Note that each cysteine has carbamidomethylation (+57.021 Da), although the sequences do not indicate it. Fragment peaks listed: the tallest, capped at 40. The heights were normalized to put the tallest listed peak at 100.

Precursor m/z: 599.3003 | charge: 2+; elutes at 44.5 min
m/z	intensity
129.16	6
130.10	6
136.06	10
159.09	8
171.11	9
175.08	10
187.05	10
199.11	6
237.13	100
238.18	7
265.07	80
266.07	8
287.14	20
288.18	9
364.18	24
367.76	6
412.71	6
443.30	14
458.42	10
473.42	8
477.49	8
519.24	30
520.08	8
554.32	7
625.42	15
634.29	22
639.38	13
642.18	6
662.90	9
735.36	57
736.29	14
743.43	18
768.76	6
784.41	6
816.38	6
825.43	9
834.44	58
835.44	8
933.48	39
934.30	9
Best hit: TYVVTDACIR (high, 99%)
Calculated monoisotopic mass: 1196.5860 Da
Error: +0.1 ppm
Cleavages seen: 7 of 9
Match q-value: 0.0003
Measured neutral mass: 1196.586 Da
Interpreted peaks: 136.06 is Imm-Y, 175.08 is y(1), 237.13 is a(2), 265.07 is b(2), 288.18 is y(2), 364.18 is b(3), 458.42 is y(8)-H2O++, 519.24 is y(4), 520.08 is y(4) iso1, 634.29 is y(5), 735.36 is y(6), 736.29 is y(6) iso1, 816.38 is y(7)-H2O, 834.44 is y(7), 835.44 is y(7) iso1, 933.48 is y(8), 934.30 is y(8) iso1

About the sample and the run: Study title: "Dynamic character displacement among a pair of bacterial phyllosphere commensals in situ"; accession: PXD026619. The study's record names Rhizobium sp. Leaf68 and Sphingomonas sp. Leaf257. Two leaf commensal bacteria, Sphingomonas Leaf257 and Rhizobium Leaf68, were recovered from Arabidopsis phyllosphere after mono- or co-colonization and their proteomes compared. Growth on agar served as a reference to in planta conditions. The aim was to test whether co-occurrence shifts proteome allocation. Digestion protease: trypsin. Mass spectrometer Orbitrap Fusion, fragmentation HCD. Fragment m/z values are accurate only to about 0.5.